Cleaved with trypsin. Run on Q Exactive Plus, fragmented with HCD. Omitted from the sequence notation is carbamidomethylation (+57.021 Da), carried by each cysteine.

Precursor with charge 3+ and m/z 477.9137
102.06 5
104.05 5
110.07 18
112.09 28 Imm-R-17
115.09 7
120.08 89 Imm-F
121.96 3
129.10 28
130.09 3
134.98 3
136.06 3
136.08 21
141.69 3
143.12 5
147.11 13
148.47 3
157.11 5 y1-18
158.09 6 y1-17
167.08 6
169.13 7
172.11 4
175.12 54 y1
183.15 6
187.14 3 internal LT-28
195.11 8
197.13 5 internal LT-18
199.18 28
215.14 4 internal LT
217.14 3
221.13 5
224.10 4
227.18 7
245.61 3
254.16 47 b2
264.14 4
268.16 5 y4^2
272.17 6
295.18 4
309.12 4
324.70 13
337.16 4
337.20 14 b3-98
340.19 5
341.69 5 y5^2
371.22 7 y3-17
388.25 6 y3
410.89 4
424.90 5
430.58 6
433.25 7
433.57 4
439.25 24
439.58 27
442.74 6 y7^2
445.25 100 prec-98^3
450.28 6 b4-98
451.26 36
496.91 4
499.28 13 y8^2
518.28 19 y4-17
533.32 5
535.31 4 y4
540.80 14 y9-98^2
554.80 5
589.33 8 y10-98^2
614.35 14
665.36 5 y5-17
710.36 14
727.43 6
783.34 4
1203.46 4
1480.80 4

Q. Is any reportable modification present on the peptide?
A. Yes, list phosphorylation on T3.

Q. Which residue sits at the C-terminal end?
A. Arginine (R).

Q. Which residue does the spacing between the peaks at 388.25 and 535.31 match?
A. The interval measures 147.06 and matches phenylalanine (F), residue mass 147.07.

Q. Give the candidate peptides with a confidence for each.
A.
1) RPT(+79.97)LTTFFGRR, probability 0.99

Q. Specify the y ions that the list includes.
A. y1, y3, y4, y5, y7 and y8.